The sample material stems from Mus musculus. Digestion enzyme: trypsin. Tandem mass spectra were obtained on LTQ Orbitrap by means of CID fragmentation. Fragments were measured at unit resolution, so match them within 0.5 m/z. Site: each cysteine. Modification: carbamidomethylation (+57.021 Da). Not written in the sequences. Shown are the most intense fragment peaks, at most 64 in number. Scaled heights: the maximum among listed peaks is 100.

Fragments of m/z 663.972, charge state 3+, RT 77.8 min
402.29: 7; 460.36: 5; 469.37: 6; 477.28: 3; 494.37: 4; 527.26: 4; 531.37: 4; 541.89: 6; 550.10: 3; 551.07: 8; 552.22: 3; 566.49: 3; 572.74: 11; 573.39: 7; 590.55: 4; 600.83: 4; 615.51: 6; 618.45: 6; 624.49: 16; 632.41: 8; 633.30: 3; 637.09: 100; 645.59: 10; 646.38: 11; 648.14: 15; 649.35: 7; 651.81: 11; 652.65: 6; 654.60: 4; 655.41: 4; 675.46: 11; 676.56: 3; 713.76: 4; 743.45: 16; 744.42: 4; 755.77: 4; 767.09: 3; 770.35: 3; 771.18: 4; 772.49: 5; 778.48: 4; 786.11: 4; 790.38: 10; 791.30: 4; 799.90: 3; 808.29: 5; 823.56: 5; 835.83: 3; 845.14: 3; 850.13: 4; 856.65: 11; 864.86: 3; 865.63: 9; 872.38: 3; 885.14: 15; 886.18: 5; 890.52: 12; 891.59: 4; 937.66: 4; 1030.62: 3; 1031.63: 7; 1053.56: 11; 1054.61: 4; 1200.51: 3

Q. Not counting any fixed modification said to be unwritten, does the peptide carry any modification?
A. No, nothing to report.

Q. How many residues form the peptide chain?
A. 16 residues.

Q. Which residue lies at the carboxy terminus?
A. That is arginine (R).

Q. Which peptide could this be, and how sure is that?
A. FLDYGFFYFDGSEVQR
Estimated confidence: 99%
Other contenders: none close

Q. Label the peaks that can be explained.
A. 402.29: y3+, 469.37: y8++, 531.37: y4+, 600.83: b9++, 618.45: y5+, 624.49: y10++, 675.46: y6+, 676.56: y6+ iso1, 743.45: b6+, 744.42: b6+ iso1, 772.49: y7-H2O+, 790.38: y7+, 791.30: y7+ iso1, 856.65: y14-H2O++, 865.63: y14++, 890.52: b7+, 891.59: b7+ iso1, 937.66: y8+, 1053.56: b8+, 1054.61: b8+ iso1